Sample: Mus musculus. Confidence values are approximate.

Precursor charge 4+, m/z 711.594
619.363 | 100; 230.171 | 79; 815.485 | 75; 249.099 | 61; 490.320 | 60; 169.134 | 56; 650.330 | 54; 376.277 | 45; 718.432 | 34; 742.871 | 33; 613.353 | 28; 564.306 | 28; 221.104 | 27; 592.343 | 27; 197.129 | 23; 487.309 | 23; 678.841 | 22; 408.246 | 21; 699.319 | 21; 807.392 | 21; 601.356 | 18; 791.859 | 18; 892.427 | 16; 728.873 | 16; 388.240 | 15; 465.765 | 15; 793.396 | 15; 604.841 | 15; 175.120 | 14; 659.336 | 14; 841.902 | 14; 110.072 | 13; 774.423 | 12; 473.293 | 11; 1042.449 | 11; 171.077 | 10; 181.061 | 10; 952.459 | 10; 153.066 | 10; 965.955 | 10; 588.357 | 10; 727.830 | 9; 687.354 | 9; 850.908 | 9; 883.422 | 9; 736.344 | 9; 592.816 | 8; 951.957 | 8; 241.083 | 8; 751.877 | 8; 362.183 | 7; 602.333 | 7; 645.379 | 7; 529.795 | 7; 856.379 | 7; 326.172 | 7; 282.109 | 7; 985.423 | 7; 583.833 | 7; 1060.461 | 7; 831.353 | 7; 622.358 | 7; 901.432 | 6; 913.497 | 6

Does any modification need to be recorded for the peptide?
Yes, report a TMT 6/10/11-plex tag on the N-terminus, phosphorylation on S9 and a TMT 6/10/11-plex tag on K22.

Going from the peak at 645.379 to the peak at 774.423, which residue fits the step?
Gap of 129.044 observed, consistent with residue mass 129.043 for glutamate (E).

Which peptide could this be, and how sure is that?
{"[TMT6plex]-GTVTGERQS[Phospho]GDGQESTEPVENK[TMT6plex]": "firm"}

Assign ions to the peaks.
internal-PV-CO (169.134), internal-PV (197.129), whole tag (230.171), internal-EPV (326.172), y_1 (376.277), b_2 (388.240), y_5^2 (408.246), b_7^2 (465.765), y_2-NH3 (473.293), b_3 (487.309), y_2 (490.320), b_8^2 (529.795), b_9-H3PO4^2 (564.306), b_4 (588.357), b_10-H3PO4^2 (592.816), y_3-H2O (601.356), y_3-NH3 (602.333), y_3 (619.363), b_5 (645.379), b_11-H3PO4^2 (650.330), b_12-H3PO4^2 (678.841), b_11^2 (699.319), y_4 (718.432), b_12^2 (727.830), b_13-H3PO4^2 (742.871), b_6 (774.423), b_13^2 (791.859), b_14-H3PO4^2 (807.392), y_5 (815.485), b_15-H3PO4^2 (850.908), b_14^2 (856.379), b_16-H3PO4^2 (901.432), b_7-NH3 (913.497), b_17-H3PO4^2 (965.955)